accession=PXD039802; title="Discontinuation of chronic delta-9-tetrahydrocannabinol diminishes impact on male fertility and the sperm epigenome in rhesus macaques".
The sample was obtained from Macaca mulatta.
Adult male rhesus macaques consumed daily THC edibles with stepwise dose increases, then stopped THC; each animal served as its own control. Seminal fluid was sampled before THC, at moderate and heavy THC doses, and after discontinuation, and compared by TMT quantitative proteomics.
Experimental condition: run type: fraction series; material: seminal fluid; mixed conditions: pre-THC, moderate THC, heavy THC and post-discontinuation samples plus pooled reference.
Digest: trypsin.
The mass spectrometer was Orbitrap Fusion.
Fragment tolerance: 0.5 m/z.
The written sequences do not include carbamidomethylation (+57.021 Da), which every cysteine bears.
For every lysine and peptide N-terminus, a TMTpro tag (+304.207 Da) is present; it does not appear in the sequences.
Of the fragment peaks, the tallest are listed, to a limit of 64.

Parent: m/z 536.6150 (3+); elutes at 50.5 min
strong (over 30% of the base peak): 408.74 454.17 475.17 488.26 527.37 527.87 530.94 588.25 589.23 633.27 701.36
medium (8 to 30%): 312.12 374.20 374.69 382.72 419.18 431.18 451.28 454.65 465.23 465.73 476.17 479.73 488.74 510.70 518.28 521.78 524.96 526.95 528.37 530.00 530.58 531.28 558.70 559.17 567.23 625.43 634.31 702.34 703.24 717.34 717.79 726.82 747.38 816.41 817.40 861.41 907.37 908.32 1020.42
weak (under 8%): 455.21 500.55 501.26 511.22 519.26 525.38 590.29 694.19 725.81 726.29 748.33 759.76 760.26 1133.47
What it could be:
* NVDNCLLYHR (prob. 99%)
Modifications: only the fixed ones | Chemical formula: C63[13C]7H111N19[15N]2O20S | Theoretical neutral mass: 1606.8211 Da | Mass error: +1.3 ppm | Explained intensity: 60% | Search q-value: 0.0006 | Order not shown by the fragments: none
Matched peaks: 312.12 y2, 419.18 b1, 431.18 y6^2, 454.17 b5^2, 475.17 y3, 476.17 y3 M+1, 488.26 y7^2, 501.26 b2-NH3, 510.70 b6^2, 518.28 b2, 519.26 b2 M+1, 530.94 p-H2O^3, 567.23 b7^2, 588.25 y4, 589.23 y4 M+1, 633.27 b3, 634.31 b3 M+1, 701.36 y5, 702.34 y5 M+1, 717.34 b9^2, 747.38 b4, 748.33 b4 M+1, 861.41 y6, 907.37 b5, 908.32 b5 M+1, 1020.42 b6, 1133.47 b7